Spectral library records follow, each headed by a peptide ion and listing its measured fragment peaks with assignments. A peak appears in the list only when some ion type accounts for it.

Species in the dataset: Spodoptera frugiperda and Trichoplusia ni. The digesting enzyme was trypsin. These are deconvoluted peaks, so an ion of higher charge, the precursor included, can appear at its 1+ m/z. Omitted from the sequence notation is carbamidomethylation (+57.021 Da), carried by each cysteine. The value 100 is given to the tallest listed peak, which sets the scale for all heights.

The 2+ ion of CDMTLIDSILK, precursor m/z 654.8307
• 129.103 → 24 y1-18
• 130.086 → 17 y1-17
• 133.043 → 37 a1
• 147.113 → 32 y1
• 173.129 → 7 int SI-28
• 187.145 → 8 int TL-28
• 199.181 → 6 int LI-28
• 201.124 → 16 int SI
• 215.139 → 10 int TL
• 227.175 → 5 int LI
• 229.118 → 10 int ID
• 248.070 → 16 a2
• 258.055 → 8 b2-18
• 260.197 → 29 y2
• 276.065 → 100 b2
• 298.139 → 16 int IDS-18
• 316.151 → 18 int IDS
• 407.106 → 21 b3
• 429.235 → 15 int LIDS
• 460.313 → 20 y4
• 490.142 → 8 b4-18
• 575.340 → 21 y5
• 688.422 → 23 y6
• 801.506 → 22 y7
• 902.557 → 22 y8
• 1033.595 → 12 y9
Match confidence: 99%

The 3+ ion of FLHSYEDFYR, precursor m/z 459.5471
• 110.072 → 32 immonium H
• 120.081 → 100 immonium F
• 136.076 → 41 immonium Y
• 158.092 → 6 y1-17
• 175.119 → 28 y1
• 225.098 → 11 int HS
• 251.150 → 17 int LH
• 321.155 → 10 y2-17
• 338.182 → 38 y2
• 398.218 → 14 b3
• 467.240 → 5 b4-18
• 485.251 → 38 b4
• 600.277 → 25 y4
• 630.301 → 4 b5-18
• 711.308 → 7 y5-18
• 729.320 → 5 y5
• 892.383 → 5 b7
• 961.403 → 6 y7-18
• 979.415 → 7 y7
Match confidence: 99%

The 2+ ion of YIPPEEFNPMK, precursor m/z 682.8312
• 120.081 → 19 immonium F
• 129.102 → 37 y1-18
• 130.086 → 28 y1-17
• 136.076 → 63 immonium Y
• 147.113 → 46 y1
• 249.160 → 56 a2
• 277.153 → 14 b2
• 375.207 → 26 y3
• 453.197 → 15 int PPEE
• 600.267 → 13 int PPEEF
• 714.308 → 68 int PPEEFN
• 765.358 → 14 y6
• 894.399 → 17 y7
• 991.455 → 89 y8
• 1088.508 → 100 y9
Match confidence: 99%